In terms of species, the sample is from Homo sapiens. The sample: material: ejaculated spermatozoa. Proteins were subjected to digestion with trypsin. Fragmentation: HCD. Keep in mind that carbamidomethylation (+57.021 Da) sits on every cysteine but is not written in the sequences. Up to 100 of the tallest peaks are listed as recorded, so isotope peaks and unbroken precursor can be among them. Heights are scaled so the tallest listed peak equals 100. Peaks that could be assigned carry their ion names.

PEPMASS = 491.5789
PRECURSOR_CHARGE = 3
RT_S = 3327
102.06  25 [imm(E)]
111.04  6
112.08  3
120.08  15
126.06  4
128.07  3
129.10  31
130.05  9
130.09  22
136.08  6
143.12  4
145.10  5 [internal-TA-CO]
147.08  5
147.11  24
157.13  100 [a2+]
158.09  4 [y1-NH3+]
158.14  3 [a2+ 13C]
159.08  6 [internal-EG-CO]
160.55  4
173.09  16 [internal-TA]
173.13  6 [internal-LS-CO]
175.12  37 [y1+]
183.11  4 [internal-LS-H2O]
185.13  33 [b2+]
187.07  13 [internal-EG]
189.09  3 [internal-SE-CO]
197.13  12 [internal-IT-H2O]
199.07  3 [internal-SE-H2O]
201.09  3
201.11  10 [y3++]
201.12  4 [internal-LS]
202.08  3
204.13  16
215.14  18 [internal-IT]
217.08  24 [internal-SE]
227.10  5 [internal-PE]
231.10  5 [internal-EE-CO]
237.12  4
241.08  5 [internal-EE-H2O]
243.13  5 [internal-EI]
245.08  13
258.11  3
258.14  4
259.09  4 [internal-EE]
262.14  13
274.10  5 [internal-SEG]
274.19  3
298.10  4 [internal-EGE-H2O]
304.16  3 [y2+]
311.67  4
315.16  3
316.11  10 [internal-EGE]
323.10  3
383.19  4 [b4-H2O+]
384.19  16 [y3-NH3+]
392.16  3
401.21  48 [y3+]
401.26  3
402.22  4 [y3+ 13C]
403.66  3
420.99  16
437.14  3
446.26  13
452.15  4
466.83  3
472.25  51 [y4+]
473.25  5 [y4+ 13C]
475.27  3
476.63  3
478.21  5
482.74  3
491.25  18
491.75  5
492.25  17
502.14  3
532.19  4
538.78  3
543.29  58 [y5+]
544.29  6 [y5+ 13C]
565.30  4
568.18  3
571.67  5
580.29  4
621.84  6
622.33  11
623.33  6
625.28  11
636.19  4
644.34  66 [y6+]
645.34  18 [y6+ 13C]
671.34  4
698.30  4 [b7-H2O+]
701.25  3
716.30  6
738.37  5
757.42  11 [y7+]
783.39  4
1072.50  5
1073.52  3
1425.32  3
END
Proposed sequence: ALSEGEEITAAPER
Match confidence: 0.99
Other candidates: n/a
Modified residues: none | Elemental formula: C61H101N17O25 | Calculated monoisotopic mass: 1471.7155 Da | Intensity explained: 62% | Source protein: Cilia- and flagella-associated protein 410 (CFAP410, O43822) | Location: 134-147 | Taxon: Homo sapiens | Measured neutral mass: 1471.715 Da | Order not fixed by the main ion series: A1-L2, S3-E7